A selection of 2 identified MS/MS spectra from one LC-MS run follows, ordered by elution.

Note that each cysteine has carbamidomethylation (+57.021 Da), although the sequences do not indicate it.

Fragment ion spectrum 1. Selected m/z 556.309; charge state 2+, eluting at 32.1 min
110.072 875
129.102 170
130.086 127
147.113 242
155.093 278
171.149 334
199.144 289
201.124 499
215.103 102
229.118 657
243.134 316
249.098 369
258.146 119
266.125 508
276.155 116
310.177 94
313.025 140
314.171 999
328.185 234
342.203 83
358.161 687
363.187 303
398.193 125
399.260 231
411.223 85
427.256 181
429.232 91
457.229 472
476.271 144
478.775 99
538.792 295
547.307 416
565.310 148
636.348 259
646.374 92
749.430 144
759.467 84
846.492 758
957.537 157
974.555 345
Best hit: HQSLVALSEK
Confidence: very strong
Marked peaks: 147.113 [y1 +K], 276.155 [y2 +E], 363.187 [y3 +S], 476.271 [y4 +L], 547.307 [y5 +A], 646.374 [y6 +V], 759.467 [y7 +L], 846.492 [y8 +S], 974.555 [y9 +Q], 266.125 [b2 +HQ], 565.310 [b5 +SLV], 636.348 [b6 +A], 749.430 [b7 +L], 129.102 [y1-H2O], 130.086 [y1-NH3], 258.146 [y2-H2O], 478.775 [y9-H2O++], 249.098 [b2-NH3], 201.124 [int. SL], 110.072 [immonium H]

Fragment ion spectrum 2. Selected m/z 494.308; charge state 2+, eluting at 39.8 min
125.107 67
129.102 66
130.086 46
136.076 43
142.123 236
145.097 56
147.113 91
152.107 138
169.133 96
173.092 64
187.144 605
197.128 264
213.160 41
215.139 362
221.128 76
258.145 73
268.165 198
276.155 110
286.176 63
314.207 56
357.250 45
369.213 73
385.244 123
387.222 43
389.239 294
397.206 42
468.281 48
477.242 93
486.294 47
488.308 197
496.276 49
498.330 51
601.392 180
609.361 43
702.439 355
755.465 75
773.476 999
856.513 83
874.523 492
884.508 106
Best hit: LTATLVLEK
Confidence: very strong
Marked peaks: 147.113 [y1 +K], 276.155 [y2 +E], 389.239 [y3 +L], 488.308 [y4 +V], 601.392 [y5 +L], 702.439 [y6 +T], 773.476 [y7 +A], 874.523 [y8 +T], 215.139 [b2 +LT], 286.176 [b3 +A], 387.222 [b4 +T], 129.102 [y1-H2O], 130.086 [y1-NH3], 258.145 [y2-H2O], 755.465 [y7-H2O], 856.513 [y8-H2O], 197.128 [b2-H2O], 268.165 [b3-H2O], 369.213 [b4-H2O], 187.144 [a2], 145.097 [int. TA-CO], 173.092 [int. TA], 213.160 [int. LV], 314.207 [int. TLV], 385.244 [int. ATLV]

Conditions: Source organism: Homo sapiens. Peptide fragmentation: HCD.